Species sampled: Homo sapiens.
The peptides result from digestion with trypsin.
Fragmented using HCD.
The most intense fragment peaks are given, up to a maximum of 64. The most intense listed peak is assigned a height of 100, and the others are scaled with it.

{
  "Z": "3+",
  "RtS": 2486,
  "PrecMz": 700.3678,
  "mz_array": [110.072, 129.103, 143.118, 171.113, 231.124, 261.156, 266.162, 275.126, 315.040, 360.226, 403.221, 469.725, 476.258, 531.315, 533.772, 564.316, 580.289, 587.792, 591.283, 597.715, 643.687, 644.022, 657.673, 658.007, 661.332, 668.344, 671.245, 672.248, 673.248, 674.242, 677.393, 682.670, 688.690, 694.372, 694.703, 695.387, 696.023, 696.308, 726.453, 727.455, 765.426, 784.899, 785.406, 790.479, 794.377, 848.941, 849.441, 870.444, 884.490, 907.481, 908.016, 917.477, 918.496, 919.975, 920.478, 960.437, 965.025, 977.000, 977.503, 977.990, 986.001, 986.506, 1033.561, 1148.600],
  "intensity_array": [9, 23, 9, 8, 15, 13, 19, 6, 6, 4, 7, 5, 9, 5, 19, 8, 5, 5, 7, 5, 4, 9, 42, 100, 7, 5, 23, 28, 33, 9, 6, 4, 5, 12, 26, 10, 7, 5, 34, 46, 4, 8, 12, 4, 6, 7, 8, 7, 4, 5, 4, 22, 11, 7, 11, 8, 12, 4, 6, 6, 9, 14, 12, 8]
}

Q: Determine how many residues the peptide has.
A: Length: 18 residues.

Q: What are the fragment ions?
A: 261.16 = y2 +NK; 360.23 = y3 +V; 564.32 = y5 +GF; 677.39 = y6 +L; 790.48 = y7 +I; 1033.56 = y10 +DGA; 1148.60 = y11 +N(deam); 784.90 = y14(2+) +PHW; 848.94 = y15(2+) +K; 917.48 = y16(2+) +H; 986.00 = y17(2+) +H; 657.67 = y17(3+); 266.16 = b2 +KH; 403.22 = b3 +H; 531.32 = b4 +K; 765.43 = b6 +PH; 476.26 = b7(2+) +W; 533.77 = b8(2+) +N(deam); 591.28 = b9(2+) +D; 870.44 = b15(2+); 919.98 = b16(2+) +V; 977.00 = b17(2+) +N; 129.10 = y1-H2O; 977.50 = y17-NH3(2+); 694.37 = precursor-H2O(3+); 694.70 = precursor-NH3(3+); 110.07 = H immonium; 785.41 = y14(2+) iso1; 849.44 = y15(2+) iso1; 920.48 = b16(2+) iso1; 986.51 = y17(2+) iso1

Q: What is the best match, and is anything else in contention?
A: KHHKPHWN(deam)DGAILGFVNK [99%]